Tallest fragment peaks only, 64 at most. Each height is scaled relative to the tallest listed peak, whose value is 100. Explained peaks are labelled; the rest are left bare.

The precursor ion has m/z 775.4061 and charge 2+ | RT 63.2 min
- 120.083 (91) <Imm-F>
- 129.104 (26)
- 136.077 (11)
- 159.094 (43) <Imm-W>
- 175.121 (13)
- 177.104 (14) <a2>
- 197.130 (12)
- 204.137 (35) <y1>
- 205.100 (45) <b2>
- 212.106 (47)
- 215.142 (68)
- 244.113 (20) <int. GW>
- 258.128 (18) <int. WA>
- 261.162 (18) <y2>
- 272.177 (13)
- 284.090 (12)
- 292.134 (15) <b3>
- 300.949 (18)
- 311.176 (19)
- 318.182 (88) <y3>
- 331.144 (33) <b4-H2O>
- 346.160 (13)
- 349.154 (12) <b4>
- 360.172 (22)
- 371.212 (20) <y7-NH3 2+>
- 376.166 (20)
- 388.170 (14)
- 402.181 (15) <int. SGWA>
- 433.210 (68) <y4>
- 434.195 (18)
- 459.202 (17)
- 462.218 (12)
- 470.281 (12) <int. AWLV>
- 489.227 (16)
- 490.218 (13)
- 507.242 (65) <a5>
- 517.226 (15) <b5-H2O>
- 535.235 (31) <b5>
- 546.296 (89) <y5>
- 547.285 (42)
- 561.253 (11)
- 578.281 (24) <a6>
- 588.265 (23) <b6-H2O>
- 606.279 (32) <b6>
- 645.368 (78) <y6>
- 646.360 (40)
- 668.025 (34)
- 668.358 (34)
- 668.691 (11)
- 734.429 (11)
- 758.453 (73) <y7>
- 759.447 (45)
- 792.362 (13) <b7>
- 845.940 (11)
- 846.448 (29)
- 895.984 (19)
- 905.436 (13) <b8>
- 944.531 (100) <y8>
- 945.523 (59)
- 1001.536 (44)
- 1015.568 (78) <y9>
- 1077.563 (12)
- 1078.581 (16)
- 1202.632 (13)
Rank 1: FGSGWAWLVLDGGK(cam)
Confidence: moderate
Close rivals: FGSGWAWLVLD(cam)GGK - very low
Precursor neutral mass: 1548.798 Da

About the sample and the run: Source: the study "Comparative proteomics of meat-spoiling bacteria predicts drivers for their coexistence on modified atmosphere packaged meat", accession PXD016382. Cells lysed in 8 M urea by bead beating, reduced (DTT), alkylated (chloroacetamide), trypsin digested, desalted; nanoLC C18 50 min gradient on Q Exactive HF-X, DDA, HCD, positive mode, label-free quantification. The sample: material: bacterial cells; medium: meat simulation medium; time: exponential growth phase. Digestion protease: trypsin. Spectra from Q Exactive HF-X, fragmentation method HCD.